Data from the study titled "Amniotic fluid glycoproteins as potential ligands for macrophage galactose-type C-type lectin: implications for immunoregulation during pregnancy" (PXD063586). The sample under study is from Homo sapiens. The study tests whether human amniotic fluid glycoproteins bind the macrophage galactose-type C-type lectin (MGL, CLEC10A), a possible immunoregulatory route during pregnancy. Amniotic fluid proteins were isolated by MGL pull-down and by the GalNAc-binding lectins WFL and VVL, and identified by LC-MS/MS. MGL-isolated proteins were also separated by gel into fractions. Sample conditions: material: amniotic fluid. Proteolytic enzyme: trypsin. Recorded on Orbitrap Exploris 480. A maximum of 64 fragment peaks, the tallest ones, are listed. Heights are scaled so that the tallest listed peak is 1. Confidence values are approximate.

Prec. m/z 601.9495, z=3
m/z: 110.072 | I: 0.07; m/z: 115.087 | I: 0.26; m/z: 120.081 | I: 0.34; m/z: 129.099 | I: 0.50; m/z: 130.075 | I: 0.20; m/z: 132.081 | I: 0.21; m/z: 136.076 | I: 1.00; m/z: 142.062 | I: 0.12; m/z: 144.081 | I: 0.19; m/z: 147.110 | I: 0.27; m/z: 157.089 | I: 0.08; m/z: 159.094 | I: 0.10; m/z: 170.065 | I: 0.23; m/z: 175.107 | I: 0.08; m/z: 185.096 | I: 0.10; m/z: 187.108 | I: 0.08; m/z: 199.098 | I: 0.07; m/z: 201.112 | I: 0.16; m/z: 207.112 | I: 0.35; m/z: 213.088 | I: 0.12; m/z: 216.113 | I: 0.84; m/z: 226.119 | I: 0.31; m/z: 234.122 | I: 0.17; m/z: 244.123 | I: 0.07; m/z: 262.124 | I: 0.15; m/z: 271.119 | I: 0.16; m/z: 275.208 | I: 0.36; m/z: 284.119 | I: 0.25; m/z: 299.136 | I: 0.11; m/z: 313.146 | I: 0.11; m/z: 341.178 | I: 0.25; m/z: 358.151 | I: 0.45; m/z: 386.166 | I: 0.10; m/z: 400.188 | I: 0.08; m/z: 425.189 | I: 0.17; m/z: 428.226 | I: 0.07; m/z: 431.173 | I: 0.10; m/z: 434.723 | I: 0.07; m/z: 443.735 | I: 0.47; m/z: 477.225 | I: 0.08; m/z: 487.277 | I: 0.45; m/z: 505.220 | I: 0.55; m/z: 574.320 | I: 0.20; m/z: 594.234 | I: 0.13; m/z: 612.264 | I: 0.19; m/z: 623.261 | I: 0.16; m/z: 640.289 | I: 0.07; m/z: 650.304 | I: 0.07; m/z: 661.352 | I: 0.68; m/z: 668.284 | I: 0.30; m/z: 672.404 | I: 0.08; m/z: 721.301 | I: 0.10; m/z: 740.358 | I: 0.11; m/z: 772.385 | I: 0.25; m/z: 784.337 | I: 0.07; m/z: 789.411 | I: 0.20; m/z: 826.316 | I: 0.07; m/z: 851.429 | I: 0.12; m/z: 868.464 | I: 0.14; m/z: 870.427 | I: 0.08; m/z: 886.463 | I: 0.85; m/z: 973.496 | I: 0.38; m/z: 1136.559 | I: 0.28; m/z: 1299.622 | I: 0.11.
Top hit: (cam)-WNFYYSPQSSPDKK, 0.75
Observed mass: 1802.827 Da
Ion assignments:
m/z: 110.072 | I: 0.07 [none]; m/z: 115.087 | I: 0.26 [none]; m/z: 120.081 | I: 0.34 [immonium F]; m/z: 129.099 | I: 0.50 [none]; m/z: 130.075 | I: 0.20 [none]; m/z: 132.081 | I: 0.21 [none]; m/z: 136.076 | I: 1.00 [immonium Y]; m/z: 142.062 | I: 0.12 [none]; m/z: 144.081 | I: 0.19 [none]; m/z: 147.110 | I: 0.27 [y1]; m/z: 157.089 | I: 0.08 [none]; m/z: 159.094 | I: 0.10 [immonium W]; m/z: 170.065 | I: 0.23 [none]; m/z: 175.107 | I: 0.08 [none]; m/z: 185.096 | I: 0.10 [none]; m/z: 187.108 | I: 0.08 [y3-NH3²⁺]; m/z: 199.098 | I: 0.07 [none]; m/z: 201.112 | I: 0.16 [none]; m/z: 207.112 | I: 0.35 [none]; m/z: 213.088 | I: 0.12 [int PD]; m/z: 216.113 | I: 0.84 [a1]; m/z: 226.119 | I: 0.31 [int PQ]; m/z: 234.122 | I: 0.17 [none]; m/z: 244.123 | I: 0.07 [none]; m/z: 262.124 | I: 0.15 [none]; m/z: 271.119 | I: 0.16 [none]; m/z: 275.208 | I: 0.36 [y2]; m/z: 284.119 | I: 0.25 [none]; m/z: 299.136 | I: 0.11 [none]; m/z: 313.146 | I: 0.11 [none]; m/z: 341.178 | I: 0.25 [none]; m/z: 358.151 | I: 0.45 [b2]; m/z: 386.166 | I: 0.10 [none]; m/z: 400.188 | I: 0.08 [none]; m/z: 425.189 | I: 0.17 [none]; m/z: 428.226 | I: 0.07 [none]; m/z: 431.173 | I: 0.10 [none]; m/z: 434.723 | I: 0.07 [none]; m/z: 443.735 | I: 0.47 [y8²⁺]; m/z: 477.225 | I: 0.08 [a3]; m/z: 487.277 | I: 0.45 [none]; m/z: 505.220 | I: 0.55 [b3]; m/z: 574.320 | I: 0.20 [y5]; m/z: 594.234 | I: 0.13 [none]; m/z: 612.264 | I: 0.19 [int PQSSPD]; m/z: 623.261 | I: 0.16 [none]; m/z: 640.289 | I: 0.07 [a4]; m/z: 650.304 | I: 0.07 [none]; m/z: 661.352 | I: 0.68 [y6]; m/z: 668.284 | I: 0.30 [b4]; m/z: 672.404 | I: 0.08 [none]; m/z: 721.301 | I: 0.10 [none]; m/z: 740.358 | I: 0.11 [none]; m/z: 772.385 | I: 0.25 [y7-NH3]; m/z: 784.337 | I: 0.07 [none]; m/z: 789.411 | I: 0.20 [y7]; m/z: 826.316 | I: 0.07 [none]; m/z: 851.429 | I: 0.12 [none]; m/z: 868.464 | I: 0.14 [none]; m/z: 870.427 | I: 0.08 [none]; m/z: 886.463 | I: 0.85 [y8]; m/z: 973.496 | I: 0.38 [y9]; m/z: 1136.559 | I: 0.28 [y10]; m/z: 1299.622 | I: 0.11 [y11].